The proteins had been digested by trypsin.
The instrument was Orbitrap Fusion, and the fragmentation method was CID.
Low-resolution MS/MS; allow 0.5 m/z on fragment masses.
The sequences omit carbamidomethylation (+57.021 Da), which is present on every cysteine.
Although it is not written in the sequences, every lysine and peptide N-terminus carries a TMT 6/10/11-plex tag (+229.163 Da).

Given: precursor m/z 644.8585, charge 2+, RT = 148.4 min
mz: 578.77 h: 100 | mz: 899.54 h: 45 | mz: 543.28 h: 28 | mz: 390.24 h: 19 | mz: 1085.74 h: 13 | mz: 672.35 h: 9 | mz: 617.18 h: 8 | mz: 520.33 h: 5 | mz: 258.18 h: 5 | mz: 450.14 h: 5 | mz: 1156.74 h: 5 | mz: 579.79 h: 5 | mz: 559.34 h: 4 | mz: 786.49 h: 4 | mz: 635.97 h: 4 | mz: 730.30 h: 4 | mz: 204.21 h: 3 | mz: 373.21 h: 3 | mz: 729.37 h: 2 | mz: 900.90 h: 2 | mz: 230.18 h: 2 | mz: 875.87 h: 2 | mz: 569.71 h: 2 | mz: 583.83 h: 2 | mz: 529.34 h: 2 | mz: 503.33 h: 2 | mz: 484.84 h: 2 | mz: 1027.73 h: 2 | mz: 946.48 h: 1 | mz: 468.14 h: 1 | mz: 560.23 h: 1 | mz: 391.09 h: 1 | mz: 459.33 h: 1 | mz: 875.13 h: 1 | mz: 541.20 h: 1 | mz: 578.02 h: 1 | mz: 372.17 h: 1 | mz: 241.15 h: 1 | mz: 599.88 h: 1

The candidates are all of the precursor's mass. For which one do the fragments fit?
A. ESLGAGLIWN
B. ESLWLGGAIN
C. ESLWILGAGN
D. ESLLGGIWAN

Answer: D
b and y ions that find a matching peak: 3 for A, 3 for B, 3 for C and 12 for D.

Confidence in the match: confident
Fragment assignments: 899.54 -> b7, 543.28 -> y5-NH3, 390.24 -> y3, 1085.74 -> b8, 672.35 -> b4, 617.18 -> y6, 1156.74 -> b9, 559.34 -> b3, 786.49 -> b6, 635.97 -> parent-H2O 2+, 730.30 -> y7, 204.21 -> y2, 373.21 -> y3-NH3, 729.37 -> b5, 391.09 -> y3 isotope